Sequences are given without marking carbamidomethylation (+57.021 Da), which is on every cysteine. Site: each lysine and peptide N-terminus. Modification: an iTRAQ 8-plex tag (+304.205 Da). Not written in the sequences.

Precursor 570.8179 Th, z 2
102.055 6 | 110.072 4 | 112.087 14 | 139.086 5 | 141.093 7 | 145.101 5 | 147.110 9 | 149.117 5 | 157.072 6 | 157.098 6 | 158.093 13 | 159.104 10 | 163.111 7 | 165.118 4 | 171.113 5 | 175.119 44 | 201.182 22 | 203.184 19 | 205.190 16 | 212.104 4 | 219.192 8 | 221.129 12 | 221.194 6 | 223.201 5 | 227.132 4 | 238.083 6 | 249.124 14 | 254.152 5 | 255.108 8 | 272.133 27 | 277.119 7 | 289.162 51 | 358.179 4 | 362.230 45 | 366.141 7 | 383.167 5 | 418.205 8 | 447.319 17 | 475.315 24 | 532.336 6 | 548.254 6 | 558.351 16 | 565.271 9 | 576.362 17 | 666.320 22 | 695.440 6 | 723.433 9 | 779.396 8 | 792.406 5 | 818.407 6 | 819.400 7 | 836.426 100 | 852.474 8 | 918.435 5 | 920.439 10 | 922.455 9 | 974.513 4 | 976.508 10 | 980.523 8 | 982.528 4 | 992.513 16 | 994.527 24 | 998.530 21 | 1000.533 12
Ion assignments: 102.06: imm E | 112.09: imm R-NH3 | 158.09: y1-NH3 | 175.12: y1 | 272.13: y2-NH3 | 289.16: y2 | 362.23: b1 | 418.21: y3 | 447.32: a2 | 475.32: b2 | 548.25: y4-NH3 | 558.35: b3-H2O | 565.27: y4 | 576.36: b3 | 666.32: y5 | 695.44: a4 | 723.43: b4 | 779.40: y6 | 852.47: b5
Best hit: GITFENR - high, 99%
PTMs: only the fixed ones | Chemical formula: C43[13C]7H81N14[15N]O15 | Theoretical neutral mass: 1139.6242 Da | Precursor error: -2.6 ppm | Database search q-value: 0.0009 | Neutral mass: 1139.621 Da | Stretches of unproven order: none

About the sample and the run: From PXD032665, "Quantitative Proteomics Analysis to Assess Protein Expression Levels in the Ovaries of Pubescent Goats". The sample was prepared from Capra hircus. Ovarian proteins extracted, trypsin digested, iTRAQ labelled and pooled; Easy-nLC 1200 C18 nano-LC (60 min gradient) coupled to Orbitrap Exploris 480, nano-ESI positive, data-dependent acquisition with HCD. Conditions of this sample: strain: Anhui white goat; material: ovary; itraq mix: prepubertal and pubertal ovaries. Proteins were digested with trypsin.